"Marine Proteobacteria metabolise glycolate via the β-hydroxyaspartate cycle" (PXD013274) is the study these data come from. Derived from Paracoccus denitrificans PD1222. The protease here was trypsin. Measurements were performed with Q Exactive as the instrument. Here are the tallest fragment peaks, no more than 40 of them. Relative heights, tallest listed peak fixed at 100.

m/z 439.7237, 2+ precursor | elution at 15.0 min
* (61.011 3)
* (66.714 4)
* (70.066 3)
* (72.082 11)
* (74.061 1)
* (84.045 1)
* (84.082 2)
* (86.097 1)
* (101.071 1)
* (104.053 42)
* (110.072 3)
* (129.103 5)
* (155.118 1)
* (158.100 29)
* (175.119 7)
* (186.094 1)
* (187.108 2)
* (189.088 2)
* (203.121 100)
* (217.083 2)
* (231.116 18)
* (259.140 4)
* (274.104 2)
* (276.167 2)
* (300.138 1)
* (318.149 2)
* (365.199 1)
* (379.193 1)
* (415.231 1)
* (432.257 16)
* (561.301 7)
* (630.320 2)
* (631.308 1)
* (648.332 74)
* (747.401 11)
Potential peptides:
1. MVSEGVTR: confident
Mods: none; Bonds covered: 6 of 7; From protein: Precorrin-8X methylmutase (Pden_2534, A1B527); Position in protein: 79-86; Order not fixed by the main ion series: G5-V6
Ions assigned:
* (61.011 3) [?]
* (66.714 4) [?]
* (70.066 3) [?]
* (72.082 11) [imm V]
* (74.061 1) [imm T]
* (84.045 1) [imm E-H2O]
* (84.082 2) [?]
* (86.097 1) [?]
* (101.071 1) [?]
* (104.053 42) [imm M]
* (110.072 3) [?]
* (129.103 5) [?]
* (155.118 1) [?]
* (158.100 29) [?]
* (175.119 7) [y1]
* (186.094 1) [?]
* (187.108 2) [int VS]
* (189.088 2) [int SE-CO]
* (203.121 100) [a2]
* (217.083 2) [int SE]
* (231.116 18) [b2]
* (259.140 4) [y2-NH3]
* (274.104 2) [int SEG]
* (276.167 2) [y2]
* (300.138 1) [b3-H2O]
* (318.149 2) [b3]
* (365.199 1) [y7-H2O^2+]
* (379.193 1) [?]
* (415.231 1) [y4-NH3]
* (432.257 16) [y4]
* (561.301 7) [y5]
* (630.320 2) [y6-H2O]
* (631.308 1) [y6-NH3]
* (648.332 74) [y6]
* (747.401 11) [y7]